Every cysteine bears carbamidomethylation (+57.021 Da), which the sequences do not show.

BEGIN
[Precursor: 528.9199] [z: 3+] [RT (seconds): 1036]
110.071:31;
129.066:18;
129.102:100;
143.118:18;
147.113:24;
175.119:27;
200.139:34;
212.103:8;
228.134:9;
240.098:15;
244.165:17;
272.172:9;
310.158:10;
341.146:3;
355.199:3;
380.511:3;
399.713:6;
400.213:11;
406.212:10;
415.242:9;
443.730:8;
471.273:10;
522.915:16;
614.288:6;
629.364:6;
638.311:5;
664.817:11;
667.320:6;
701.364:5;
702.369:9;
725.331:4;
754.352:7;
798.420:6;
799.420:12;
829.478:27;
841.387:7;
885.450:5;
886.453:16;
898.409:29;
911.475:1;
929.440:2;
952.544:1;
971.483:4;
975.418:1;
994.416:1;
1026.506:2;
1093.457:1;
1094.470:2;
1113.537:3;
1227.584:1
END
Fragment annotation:
147.113	y1 +K
406.212	y3 +CV
667.320	y5 +NF
754.352	y6 +S
841.387	y7 +S
898.409	y8 +G
1026.506	y9 +K
1113.537	y10 +S
1227.584	y11 +N
614.288	y11++
664.817	y12++ +T
129.102	y1-H2O
240.098	b2-NH3
341.146	b3-NH3
522.915	precursor-H2O+++
Match: QQTNSKGSSNFCVK
Probability correct: 99%
PTMs: only the fixed ones
Calculated monoisotopic mass: 1583.7362 Da
Error: +1.0 ppm
Matched intensity: 41%
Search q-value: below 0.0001
Organism: Homo sapiens
Order not fixed by the main ion series: N10-F11, C12-V13

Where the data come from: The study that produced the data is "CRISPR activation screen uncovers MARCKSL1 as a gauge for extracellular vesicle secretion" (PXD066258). The sample was prepared from Homo sapiens. The enzyme used for digestion was trypsin. Fragmentation was done with HCD.